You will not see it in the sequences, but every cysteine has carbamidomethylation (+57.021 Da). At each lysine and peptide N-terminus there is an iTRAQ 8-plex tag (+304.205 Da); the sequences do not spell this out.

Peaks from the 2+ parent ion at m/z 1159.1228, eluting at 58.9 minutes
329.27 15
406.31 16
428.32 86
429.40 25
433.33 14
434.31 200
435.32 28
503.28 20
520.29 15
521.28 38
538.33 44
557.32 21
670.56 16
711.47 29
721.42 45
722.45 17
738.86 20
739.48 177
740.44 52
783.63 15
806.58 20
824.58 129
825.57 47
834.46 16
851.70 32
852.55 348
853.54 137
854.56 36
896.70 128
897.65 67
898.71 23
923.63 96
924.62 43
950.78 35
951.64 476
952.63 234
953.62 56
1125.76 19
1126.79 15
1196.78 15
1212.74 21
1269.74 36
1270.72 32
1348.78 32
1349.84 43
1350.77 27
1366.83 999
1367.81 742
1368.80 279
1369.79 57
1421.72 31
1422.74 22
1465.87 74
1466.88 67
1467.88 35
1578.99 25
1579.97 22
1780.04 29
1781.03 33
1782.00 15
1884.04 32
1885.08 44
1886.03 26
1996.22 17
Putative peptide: ESW(diox)LVPGSNDLLLEVGPR [0.90]
Theoretical neutral mass: 2316.2268 Da
Explained intensity: 85%
Bonds covered: 14 of 17
Source protein: Phosphoribosylformylglycinamidine synthase (Pfas, D4AB17)
Protein positions: 76-93
Measured neutral mass: 2316.231 Da
Fragment ions:
329.27 → y3
406.31 → a1
428.32 → y4
429.40 → y4 13C
434.31 → b1
435.32 → b1 13C
503.28 → b2-H2O
521.28 → b2
557.32 → y5
670.56 → y6
711.47 → a3
721.42 → b3-H2O
739.48 → b3
740.44 → b3 13C
783.63 → y7
824.58 → a4
834.46 → b4-H2O
852.55 → b4
853.54 → b4 13C
896.70 → y8
897.65 → y8 13C
923.63 → a5
951.64 → b5
952.63 → b5 13C
1125.76 → y10
1126.79 → y10 13C
1212.74 → y11
1269.74 → y12
1270.72 → y12 13C
1348.78 → y13-H2O
1349.84 → y13-NH3
1350.77 → y13-NH3 13C
1366.83 → y13
1367.81 → y13 13C
1421.72 → b10
1422.74 → b10 13C
1465.87 → y14
1466.88 → y14 13C
1578.99 → y15
1579.97 → y15 13C
1780.04 → y16-NH3
1781.03 → y16-NH3 13C
1884.04 → y17
1885.08 → y17 13C

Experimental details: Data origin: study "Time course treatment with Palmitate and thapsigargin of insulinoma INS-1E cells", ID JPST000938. Species sampled: Rattus rattus. Recorded for this sample: material: INS-1E insulinoma cells; strain: INS-1E. Digestion of the proteins employed trypsin. MS2 spectra: CID, acquired on LTQ Orbitrap Velos. Low-resolution MS/MS; allow 0.5 m/z on fragment masses.